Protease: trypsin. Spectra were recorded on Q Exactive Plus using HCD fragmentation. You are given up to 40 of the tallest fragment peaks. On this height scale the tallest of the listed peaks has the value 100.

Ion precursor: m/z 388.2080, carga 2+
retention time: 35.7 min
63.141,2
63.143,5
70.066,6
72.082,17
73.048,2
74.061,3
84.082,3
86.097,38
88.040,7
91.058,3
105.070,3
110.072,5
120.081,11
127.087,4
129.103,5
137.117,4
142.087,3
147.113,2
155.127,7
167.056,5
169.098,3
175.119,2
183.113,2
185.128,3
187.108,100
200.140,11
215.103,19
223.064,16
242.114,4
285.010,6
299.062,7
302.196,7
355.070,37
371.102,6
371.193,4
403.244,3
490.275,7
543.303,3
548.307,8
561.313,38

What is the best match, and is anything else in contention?
DVASTFK[+8.0142] (prob. 0.99)

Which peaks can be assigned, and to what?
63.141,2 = ?
63.143,5 = ?
70.066,6 = ?
72.082,17 = V immonium
73.048,2 = ?
74.061,3 = T immonium
84.082,3 = ?
86.097,38 = ?
88.040,7 = a1
91.058,3 = ?
105.070,3 = ?
110.072,5 = ?
120.081,11 = F immonium
127.087,4 = ?
129.103,5 = ?
137.117,4 = y1-18
142.087,3 = ?
147.113,2 = ?
155.127,7 = y1
167.056,5 = ?
169.098,3 = ?
175.119,2 = ?
183.113,2 = ?
185.128,3 = ?
187.108,100 = a2
200.140,11 = ?
215.103,19 = b2
223.064,16 = ?
242.114,4 = ?
285.010,6 = ?
299.062,7 = ?
302.196,7 = y2
355.070,37 = ?
371.102,6 = ?
371.193,4 = ?
403.244,3 = y3
490.275,7 = y4
543.303,3 = y5-18
548.307,8 = ?
561.313,38 = y5